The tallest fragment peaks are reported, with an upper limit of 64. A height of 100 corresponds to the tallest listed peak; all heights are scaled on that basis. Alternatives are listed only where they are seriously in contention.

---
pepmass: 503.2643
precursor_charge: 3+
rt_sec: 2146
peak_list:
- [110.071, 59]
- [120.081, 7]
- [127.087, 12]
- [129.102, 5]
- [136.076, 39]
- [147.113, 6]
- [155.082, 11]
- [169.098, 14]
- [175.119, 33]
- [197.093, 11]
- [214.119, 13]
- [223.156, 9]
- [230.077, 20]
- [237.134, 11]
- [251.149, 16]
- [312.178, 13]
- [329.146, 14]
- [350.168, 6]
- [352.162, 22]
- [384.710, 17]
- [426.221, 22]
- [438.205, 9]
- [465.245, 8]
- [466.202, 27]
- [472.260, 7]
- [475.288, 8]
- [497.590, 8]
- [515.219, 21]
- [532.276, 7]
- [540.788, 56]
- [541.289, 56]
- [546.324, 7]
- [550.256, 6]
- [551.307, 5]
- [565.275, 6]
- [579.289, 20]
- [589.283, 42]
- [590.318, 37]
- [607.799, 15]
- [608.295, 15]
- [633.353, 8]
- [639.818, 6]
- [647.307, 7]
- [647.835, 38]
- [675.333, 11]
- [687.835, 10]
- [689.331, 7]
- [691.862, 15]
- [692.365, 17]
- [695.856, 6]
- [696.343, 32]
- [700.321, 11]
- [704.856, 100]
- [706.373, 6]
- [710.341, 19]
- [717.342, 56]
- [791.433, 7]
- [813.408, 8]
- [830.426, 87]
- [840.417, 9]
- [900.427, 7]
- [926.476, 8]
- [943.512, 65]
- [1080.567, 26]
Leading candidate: VNDVHLLQYNHR (99%)
Chemical formula: C66H102N22O19 | Monoisotopic mass: 1506.7692 Da | Bond coverage: 11 of 11 | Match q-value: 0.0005 | Peptide ends: one end was not made by the enzyme | Order not shown by the fragments: none
Matched peaks:
immonium H 110.071
immonium Y 136.076
y1 175.119
b2-NH3 197.093
b2 214.119
internal HL-CO 223.156
internal ND 230.077
internal VH 237.134
internal HL 251.149
y2 312.178
b3 329.146
internal DVH 352.162
y3 426.221
internal DVHL 465.245
internal NDVH 466.202
y7²⁺ 472.260
parent-NH3³⁺ 497.590
y8-NH3²⁺ 532.276
y8²⁺ 540.788
y8²⁺ isotope 541.289
b5 565.275
y4 589.283
y9²⁺ 590.318
y10²⁺ 647.835
y11-H2O²⁺ 695.856
y11-NH3²⁺ 696.343
y5-NH3 700.321
y11²⁺ 704.856
y5 717.342
b7 791.433
y6-NH3 813.408
y6 830.426
y7-NH3 926.476
y7 943.512
y8 1080.567

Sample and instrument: The biological material was derived from Rattus norvegicus. Recorded for this sample: material: decellularized polycaprolactone fiber reinforced biotube. Digestion protease: trypsin. Instrument: Orbitrap Fusion; fragmentation: HCD.